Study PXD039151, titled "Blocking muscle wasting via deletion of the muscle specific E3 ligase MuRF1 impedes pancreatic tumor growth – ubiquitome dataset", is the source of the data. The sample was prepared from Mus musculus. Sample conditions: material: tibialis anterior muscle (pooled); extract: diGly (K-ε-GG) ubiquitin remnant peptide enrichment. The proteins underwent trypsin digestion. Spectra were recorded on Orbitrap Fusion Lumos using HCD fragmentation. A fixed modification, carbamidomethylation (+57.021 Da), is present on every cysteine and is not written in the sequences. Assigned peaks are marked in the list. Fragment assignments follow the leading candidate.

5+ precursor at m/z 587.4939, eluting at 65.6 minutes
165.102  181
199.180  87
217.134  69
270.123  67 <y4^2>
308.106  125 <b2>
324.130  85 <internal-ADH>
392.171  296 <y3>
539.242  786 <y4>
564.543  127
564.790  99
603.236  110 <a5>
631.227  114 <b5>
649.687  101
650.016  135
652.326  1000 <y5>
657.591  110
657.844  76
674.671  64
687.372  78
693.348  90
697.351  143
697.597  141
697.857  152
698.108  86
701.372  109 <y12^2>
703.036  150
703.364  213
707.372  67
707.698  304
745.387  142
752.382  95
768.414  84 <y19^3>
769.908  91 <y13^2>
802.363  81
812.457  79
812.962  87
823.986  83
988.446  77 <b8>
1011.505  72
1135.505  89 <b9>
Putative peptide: FCADHPFLFFIHHVKTNGILFCGR (probable)
Modifications: only the fixed ones; Elemental formula: C138H197N37O31S2; Calculated mass: 2932.4418 Da; Explained intensity: 49%; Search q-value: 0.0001; Neutral mass: 2932.433 Da